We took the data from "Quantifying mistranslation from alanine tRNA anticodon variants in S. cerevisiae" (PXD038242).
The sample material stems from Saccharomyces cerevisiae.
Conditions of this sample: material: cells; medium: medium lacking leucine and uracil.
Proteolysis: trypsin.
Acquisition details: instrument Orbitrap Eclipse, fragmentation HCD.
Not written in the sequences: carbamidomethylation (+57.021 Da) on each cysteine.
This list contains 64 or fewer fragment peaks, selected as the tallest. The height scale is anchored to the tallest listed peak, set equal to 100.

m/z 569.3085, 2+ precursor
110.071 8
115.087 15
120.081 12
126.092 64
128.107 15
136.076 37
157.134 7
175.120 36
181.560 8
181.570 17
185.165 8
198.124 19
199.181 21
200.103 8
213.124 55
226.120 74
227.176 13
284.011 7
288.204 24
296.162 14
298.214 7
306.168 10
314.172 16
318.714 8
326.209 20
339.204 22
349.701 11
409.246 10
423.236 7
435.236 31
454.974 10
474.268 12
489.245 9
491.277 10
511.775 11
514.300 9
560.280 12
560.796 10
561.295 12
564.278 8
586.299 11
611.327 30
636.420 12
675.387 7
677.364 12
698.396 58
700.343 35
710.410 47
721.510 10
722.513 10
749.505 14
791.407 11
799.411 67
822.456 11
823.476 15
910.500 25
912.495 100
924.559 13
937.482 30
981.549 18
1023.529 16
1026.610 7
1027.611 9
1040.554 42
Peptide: PQIVNYFTR
Assignment confidence: 0.99
Mods: none; Chemical formula: C53H80N14O14; Monoisotopic mass: 1136.5978 Da; Error: +4.0 ppm; Share of listed intensity explained: 39%; Bonds covered: 7 of 8; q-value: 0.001; Source protein: Cell division control protein 1 (CDC1, P40986); Position in protein: 108-116; Organism: Saccharomyces cerevisiae; Residues whose order the peaks leave open: F7-T8
Assignments: 120.08 = imm F; 136.08 = imm Y; 175.12 = y1; 198.12 = a2; 226.12 = b2; 339.20 = b3; 423.24 = y3; 511.78 = y8-H2O²⁺; 560.80 = prec-NH3²⁺; 561.30 = prec-NH3²⁺ M+1; 586.30 = y4; 700.34 = y5; 799.41 = y6; 912.50 = y7; 1023.53 = y8-NH3; 1040.55 = y8